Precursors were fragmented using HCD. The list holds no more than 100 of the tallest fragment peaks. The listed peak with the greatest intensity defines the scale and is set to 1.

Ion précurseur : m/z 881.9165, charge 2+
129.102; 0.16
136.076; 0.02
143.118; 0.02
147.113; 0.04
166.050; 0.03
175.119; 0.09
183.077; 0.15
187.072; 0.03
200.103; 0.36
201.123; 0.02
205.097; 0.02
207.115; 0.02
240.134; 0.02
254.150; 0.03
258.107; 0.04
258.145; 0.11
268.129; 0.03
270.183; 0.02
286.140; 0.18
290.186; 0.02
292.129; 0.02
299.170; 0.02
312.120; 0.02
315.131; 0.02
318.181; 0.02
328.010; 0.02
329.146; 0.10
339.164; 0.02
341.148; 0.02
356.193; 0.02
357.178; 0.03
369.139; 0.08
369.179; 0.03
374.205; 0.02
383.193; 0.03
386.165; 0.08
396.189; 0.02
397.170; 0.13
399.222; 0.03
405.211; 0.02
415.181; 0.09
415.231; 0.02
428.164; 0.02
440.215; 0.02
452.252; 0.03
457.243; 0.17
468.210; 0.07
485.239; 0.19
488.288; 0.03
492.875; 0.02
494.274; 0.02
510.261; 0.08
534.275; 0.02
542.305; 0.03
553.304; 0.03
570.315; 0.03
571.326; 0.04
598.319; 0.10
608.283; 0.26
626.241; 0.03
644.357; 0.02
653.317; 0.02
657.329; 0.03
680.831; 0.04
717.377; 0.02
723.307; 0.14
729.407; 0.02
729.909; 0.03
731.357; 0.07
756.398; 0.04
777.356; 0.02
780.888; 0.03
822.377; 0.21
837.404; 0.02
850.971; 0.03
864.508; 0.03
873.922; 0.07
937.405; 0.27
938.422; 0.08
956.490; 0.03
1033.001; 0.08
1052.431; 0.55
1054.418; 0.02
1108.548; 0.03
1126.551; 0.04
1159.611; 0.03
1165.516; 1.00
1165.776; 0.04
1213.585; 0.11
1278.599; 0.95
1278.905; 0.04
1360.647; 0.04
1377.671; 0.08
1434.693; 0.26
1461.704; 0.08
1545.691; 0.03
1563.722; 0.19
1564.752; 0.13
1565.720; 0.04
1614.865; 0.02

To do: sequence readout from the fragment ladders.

Taking the precursor at m/z 881.9165 with its charge of 2+, we get a neutral mass of 1761.818 Da.

Series: y; read from: C-terminus; start: water plus a proton (19.018):
y1 175.119: +156.101 = R
y? 608.283: +433.164 = an unassigned stretch
y? 723.307: +115.024 = D
y? 822.377: +99.070 = V
y? 937.405: +115.028 = D
y? 1052.431: +115.026 = D
y? 1165.516: +113.085 = L/I
y? 1278.599: +113.083 = L/I
y? 1377.671: +99.072 = V
y? 1434.693: +57.022 = G
y? 1563.722: +129.029 = E
Remainder from the last y ion to MH+: 199.10 = a mass that would fit A + Q

b series, reading in from the N-terminus, initial value a proton (1.007):
b2 200.103: +199.096 = a mass that would fit A + Q
b3 329.146: +129.043 = E
b4 386.165: +57.019 = G
b5 485.239: +99.074 = V
b6 598.319: +113.080 = L/I

So far the sequence reads [199.096 Da]EGVLLDDVD[433.164 Da]R, with masses in place of the unread parts. Any L could be I.

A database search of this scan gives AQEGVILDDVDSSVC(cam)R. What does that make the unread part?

199.096 Da is AQ, whose residues add up to 199.096.
433.164 Da is SSVC(cam), whose residues add up to 433.163.
Calculated mass 1761.820 Da; observed 1761.818 Da.

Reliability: very strong, 99%
Peak labels: 175.119 y1 | 608.283 y5 | 723.307 y6 | 822.377 y7 | 937.405 y8 | 1052.431 y9 | 1165.516 y10 | 1278.599 y11 | 1377.671 y12 | 1434.693 y13 | 1563.722 y14 | 200.103 b2 | 329.146 b3 | 386.165 b4 | 485.239 b5 | 598.319 b6 | 1360.647 y12-NH3 | 680.831 y12-NH3^2 | 183.077 b2-NH3 | 312.120 b3-NH3 | 369.139 b4-NH3 | 468.210 b5-NH3 | 457.243 a5 | 187.072 internal-EG | 258.107 internal-QE | 268.129 internal-EGV-H2O | 270.183 internal-GVI | 286.140 internal-EGV | 315.131 internal-QEG | 399.222 internal-EGVI